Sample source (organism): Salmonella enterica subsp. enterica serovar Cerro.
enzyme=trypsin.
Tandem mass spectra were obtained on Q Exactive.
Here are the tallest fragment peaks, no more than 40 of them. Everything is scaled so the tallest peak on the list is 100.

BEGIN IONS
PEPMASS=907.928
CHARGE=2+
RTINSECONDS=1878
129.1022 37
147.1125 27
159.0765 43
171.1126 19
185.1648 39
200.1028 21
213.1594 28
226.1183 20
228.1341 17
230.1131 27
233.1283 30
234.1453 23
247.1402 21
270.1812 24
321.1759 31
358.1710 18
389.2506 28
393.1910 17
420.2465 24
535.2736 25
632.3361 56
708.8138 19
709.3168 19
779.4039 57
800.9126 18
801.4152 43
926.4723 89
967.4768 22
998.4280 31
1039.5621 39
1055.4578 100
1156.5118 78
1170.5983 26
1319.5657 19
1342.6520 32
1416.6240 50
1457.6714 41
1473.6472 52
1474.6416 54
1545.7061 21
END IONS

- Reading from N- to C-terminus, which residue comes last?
  Lysine (K).

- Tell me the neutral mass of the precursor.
  1813.841 Da, where the mass equals 2 times (m/z − 1.00728).

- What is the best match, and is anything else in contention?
  TGAQDGDMIFFGADNKK
Probability correct: 90%

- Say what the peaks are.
  y_1: 147.11
y_3: 389.25
y_6: 632.34
y_7: 779.40
y_8: 926.47
y_9: 1039.56
y_10: 1170.60
y_12: 1342.65
y_13: 1457.67
b_2: 159.08
b_3: 230.11
b_4: 358.17
y_1-H2O: 129.10